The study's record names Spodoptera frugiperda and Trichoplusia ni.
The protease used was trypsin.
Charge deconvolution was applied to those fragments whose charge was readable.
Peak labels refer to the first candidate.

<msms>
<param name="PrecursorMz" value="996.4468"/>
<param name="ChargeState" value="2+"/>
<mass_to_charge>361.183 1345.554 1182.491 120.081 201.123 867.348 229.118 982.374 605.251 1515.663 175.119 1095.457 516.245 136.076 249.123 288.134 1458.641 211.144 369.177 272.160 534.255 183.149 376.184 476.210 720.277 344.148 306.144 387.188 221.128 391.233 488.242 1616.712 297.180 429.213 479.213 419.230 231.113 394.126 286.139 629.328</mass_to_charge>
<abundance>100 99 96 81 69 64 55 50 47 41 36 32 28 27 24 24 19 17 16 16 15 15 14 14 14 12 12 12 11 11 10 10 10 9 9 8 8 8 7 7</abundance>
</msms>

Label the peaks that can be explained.
175.119 (y(1)+ +R), 361.183 (y(3)+ +GE), 476.210 (y(4)+ +N[+0.9840]), 605.251 (y(5)+ +E), 720.277 (y(6)+ +D), 867.348 (y(7)+ +F), 982.374 (y(8)+ +D), 1095.457 (y(9)+ +L), 1182.491 (y(10)+ +S), 1345.554 (y(11)+ +Y), 1458.641 (y(12)+ +L), 1515.663 (y(13)+ +G), 1616.712 (y(14)+ +T), 229.118 (b(2)+ +DI), 376.184 (b(3)+ +F), 534.255 (b(5)+ +TG), 516.245 (b(5)-H2O+), 629.328 (b(6)-H2O+), 201.123 (a(2)+), 221.128 (int FT-CO), 231.113 (int FT-H2O), 249.123 (int FT), 272.160 (int TGL), 288.134 (int FTG-H2O), 306.144 (int FTG), 419.230 (int IFTG), 479.213 (int YSLD), 120.081 (F immonium), 136.076 (Y immonium)

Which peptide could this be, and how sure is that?
DIFTGLYSLDFDEN[+0.9840]GER
Chance of being right: 99%
Next best: none

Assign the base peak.
The peak at m/z 361.183 is y(3)+: the last 3 residues (GER), charge 1+.

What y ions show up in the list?
y1, y3, y4, y5, y6, y7, y8, y9, y10, y11, y12, y13 and y14.

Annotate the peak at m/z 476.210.
At m/z 476.210: y(4)+, corresponding to the last 4 residues (NGER), charge 1+.

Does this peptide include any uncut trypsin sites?
It has none.